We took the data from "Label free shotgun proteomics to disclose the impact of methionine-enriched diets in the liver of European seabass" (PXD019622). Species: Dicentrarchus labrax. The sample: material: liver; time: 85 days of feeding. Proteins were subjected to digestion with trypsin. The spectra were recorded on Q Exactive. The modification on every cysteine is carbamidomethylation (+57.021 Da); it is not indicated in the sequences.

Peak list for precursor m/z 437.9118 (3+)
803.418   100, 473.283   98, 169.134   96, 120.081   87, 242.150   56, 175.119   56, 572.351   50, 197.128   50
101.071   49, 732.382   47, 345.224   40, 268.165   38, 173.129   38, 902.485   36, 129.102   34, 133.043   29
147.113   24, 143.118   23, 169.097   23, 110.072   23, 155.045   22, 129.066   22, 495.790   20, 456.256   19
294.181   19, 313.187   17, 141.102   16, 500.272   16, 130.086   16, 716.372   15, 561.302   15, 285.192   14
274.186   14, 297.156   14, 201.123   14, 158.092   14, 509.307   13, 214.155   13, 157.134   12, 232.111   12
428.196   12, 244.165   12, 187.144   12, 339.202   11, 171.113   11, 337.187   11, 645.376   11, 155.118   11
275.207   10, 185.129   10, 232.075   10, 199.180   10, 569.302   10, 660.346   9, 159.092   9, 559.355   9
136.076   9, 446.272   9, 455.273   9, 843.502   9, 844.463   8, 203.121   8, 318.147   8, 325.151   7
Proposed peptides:
1) GAIAPVACVQAVR (very high)
Modified residues: only the fixed ones | Molecular formula: C56H98N18O16S | Calculated mass: 1310.7129 Da | Mass error: +0.5 ppm | Backbone bonds with an ion: 11 of 12 | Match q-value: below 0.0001 | Source protein: Peroxisomal bifunctional enzyme (ehhadh, A0A8C4NT06) | Order not shown by the fragments: G1-A2
Fragment annotation:
101.07 a2
129.07 b2
133.04 immonium C(cam)
141.10 int AP-28
143.12 int VA-28
157.13 int AI-28
158.09 y1-17
169.10 int AP
169.13 int PV-28
171.11 int VA
175.12 y1
185.13 int AI
197.13 int PV
214.16 a3
232.08 int AC
242.15 b3
268.17 int APV
274.19 y2
285.19 a4
313.19 b4
339.20 int APVA
345.22 y3
428.20 int PVAC
455.27 y4-18
456.26 y4-17
473.28 y4
500.27 y9^2
509.31 b6
572.35 y5
732.38 y6
803.42 y7
902.49 y8